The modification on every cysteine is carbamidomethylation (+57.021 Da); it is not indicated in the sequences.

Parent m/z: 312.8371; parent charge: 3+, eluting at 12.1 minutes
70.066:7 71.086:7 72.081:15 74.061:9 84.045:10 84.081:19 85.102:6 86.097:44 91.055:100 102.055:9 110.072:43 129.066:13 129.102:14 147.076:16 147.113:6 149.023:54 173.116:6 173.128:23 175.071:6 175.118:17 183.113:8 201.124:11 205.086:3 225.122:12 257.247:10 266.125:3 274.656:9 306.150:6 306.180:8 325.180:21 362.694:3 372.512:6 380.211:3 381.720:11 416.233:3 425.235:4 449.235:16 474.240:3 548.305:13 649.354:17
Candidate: SSLTVHHR - 99%
Chemical formula: C39H65N15O12; Calculated monoisotopic mass: 935.4937 Da; Precursor mass error: -4.5 ppm; Share of listed intensity explained: 50%; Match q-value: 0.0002; Order taken from the database: none
Matched peaks:
70.066 7 ?
71.086 7 ?
72.081 15 Imm-V
74.061 9 Imm-T
84.045 10 ?
84.081 19 ?
85.102 6 ?
86.097 44 Imm-L/I
91.055 100 ?
102.055 9 ?
110.072 43 Imm-H
129.066 13 ?
129.102 14 ?
147.076 16 a2
147.113 6 ?
149.023 54 ?
173.116 6 ?
173.128 23 int. SL-CO
175.071 6 b2
175.118 17 y1
183.113 8 int. SL-H2O
201.124 11 int. SL
205.086 3 ?
225.122 12 y3^2
257.247 10 ?
266.125 3 ?
274.656 9 y4^2
306.150 6 ?
306.180 8 ?
325.180 21 y5^2
362.694 3 ?
372.512 6 ?
380.211 3 ?
381.720 11 y6^2
416.233 3 y7-H2O^2
425.235 4 y7^2
449.235 16 y3
474.240 3 ?
548.305 13 y4
649.354 17 y5

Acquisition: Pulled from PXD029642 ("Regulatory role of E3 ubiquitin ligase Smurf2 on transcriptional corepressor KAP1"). organism=Homo sapiens. Sample details: strain: HEK293T; material: cells; genotype: FLAG-KAP1 overexpression. Digestion of the proteins employed trypsin. Fragmentation by HCD; spectra measured on Q Exactive.